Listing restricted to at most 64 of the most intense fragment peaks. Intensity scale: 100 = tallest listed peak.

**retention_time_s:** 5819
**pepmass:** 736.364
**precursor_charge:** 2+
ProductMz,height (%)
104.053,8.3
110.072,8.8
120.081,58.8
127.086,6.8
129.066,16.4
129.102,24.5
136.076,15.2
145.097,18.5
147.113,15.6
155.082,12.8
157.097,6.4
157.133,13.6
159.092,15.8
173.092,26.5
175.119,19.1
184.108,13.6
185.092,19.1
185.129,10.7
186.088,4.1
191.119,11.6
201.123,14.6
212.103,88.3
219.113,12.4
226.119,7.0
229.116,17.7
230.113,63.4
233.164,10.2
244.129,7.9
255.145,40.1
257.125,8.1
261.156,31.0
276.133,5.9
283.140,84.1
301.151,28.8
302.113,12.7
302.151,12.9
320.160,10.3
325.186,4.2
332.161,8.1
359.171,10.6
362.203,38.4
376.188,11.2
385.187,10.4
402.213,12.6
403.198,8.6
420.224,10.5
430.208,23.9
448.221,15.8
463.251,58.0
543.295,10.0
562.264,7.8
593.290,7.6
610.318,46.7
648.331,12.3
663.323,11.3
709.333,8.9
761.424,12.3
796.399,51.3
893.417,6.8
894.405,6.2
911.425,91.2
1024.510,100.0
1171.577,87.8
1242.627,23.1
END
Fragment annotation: 147.113 [y1 +K] | 261.156 [y2 +N] | 362.203 [y3 +T] | 463.251 [y4 +T] | 610.318 [y5 +F] | 796.399 [y6 +W] | 911.425 [y7 +D] | 1024.510 [y8 +L] | 1171.577 [y9 +F] | 1242.627 [y10 +A] | 129.066 [b2 +GA] | 230.113 [b3 +T] | 301.151 [b4 +A] | 448.221 [b5 +F] | 129.102 [y1-18] | 244.129 [y2-17] | 593.290 [y5-17] | 893.417 [y7-18] | 894.405 [y7-17] | 663.323 [y11-18(2+)] | 212.103 [b3-18] | 283.140 [b4-18] | 430.208 [b5-18] | 543.295 [b6-18] | 420.224 [a5] | 145.097 [int. AT-28] | 155.082 [int. AT-18] | 173.092 [int. AT] | 191.119 [int. AF-28] | 219.113 [int. AF] | 302.113 [int. DW] | 302.151 [int. TAF-18] | 320.160 [int. TAF] | 376.188 [int. FLD] | 562.264 [int. FLDW] | 120.081 [imm. F] | 159.092 [imm. W]
Best hit: GATAFLDWFTTNK
Probability correct: 99%
PTMs: none
Explained intensity: 78%
Backbone bonds with an ion: 11 of 12
Protein: FAD dependent oxidoreductase (Pden_1940, A1B3D9)
Residues: 512-524
Species: Paracoccus denitrificans
Neutral mass: 1470.713 Da

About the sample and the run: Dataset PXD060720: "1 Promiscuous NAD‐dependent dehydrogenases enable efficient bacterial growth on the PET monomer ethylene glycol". Sample species: Paracoccus denitrificans SD1. Proteins were digested with trypsin. Instrument: Orbitrap Exploris 480, HCD.